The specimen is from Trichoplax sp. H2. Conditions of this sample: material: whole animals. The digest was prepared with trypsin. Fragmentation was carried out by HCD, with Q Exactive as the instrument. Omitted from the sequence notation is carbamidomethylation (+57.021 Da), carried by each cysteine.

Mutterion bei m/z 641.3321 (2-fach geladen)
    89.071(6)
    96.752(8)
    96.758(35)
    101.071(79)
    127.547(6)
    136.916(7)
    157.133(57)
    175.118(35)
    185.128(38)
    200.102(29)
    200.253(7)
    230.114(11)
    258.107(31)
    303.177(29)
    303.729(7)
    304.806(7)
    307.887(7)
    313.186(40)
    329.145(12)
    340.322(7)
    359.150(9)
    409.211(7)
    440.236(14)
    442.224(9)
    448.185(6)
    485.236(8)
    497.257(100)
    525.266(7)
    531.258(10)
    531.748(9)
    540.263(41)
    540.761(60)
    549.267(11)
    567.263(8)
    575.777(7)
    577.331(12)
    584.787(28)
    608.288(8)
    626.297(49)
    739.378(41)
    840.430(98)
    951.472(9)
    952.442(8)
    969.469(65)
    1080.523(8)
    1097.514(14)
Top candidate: IAQETLEGHQR
Chance of being right: 99%
Mods: none | Calculated mass: 1280.6473 Da | Mass error: +1.8 ppm | Explained intensity: 84% | Cleavages seen: 10 of 10 | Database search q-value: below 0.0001 | Protein: Band 7 domain-containing protein (TRIADDRAFT_21614, B3RP39) | Residues: 101-111 | Stretches of unproven order: none
Annotation:
497.257 y4
840.430 y7
101.071 imm. Q
969.469 y8
540.761 y9-NH3++
157.133 a2
626.297 y5
540.263 y9-H2O++
739.378 y6
313.186 b3
185.128 b2
175.118 y1
258.107 int QE
303.177 y2
200.102 int AQ
584.787 y10++
440.236 y3
1097.514 y9
329.145 int AQE
549.267 y9++
230.114 int QE-CO
442.224 b4
952.442 y8-NH3
485.236 y8++
608.288 y5-H2O
525.266 b5-H2O
575.777 y10-H2O++